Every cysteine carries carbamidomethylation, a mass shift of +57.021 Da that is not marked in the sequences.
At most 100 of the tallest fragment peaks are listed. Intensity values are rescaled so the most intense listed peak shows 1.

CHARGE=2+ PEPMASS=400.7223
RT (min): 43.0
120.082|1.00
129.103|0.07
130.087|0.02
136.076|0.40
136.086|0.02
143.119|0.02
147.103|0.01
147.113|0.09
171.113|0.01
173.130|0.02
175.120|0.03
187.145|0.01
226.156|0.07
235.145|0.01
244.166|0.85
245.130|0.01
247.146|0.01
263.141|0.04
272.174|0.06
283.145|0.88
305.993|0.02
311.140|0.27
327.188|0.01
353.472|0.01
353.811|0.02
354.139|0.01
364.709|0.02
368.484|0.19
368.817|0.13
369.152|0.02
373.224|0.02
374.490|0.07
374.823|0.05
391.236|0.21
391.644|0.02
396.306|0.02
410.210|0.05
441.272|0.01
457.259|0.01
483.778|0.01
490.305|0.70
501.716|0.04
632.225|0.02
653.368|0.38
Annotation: y1 +K 147.11, y2 +P 244.17, y3 +F 391.24, y4 +V 490.31, y5 +Y 653.37, y5^2 327.19, b2 +FY 311.14, b3 +V 410.21, y1-H2O 129.10, y1-NH3 130.09, y2-H2O 226.16, y3-H2O 373.22, a2 283.15, YV-CO internal 235.15, FP internal 245.13, VF internal 247.15, YV internal 263.14, Imm-F 120.08, Imm-Y 136.08
Leading candidate: FYVFPK (prob. 0.98)
Modified residues: none
Calculated monoisotopic mass: 799.4269 Da
Share of listed intensity explained: 86%
Backbone bonds with an ion: 5 of 5
Protein match: Poly(A)-specific ribonuclease PARN (PARN, O95453)
Location: 90-95
Taxon: Homo sapiens
Measured neutral mass: 799.430 Da
Stretches of unproven order: none

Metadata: Source organism: Homo sapiens. Fragmentation mode: HCD.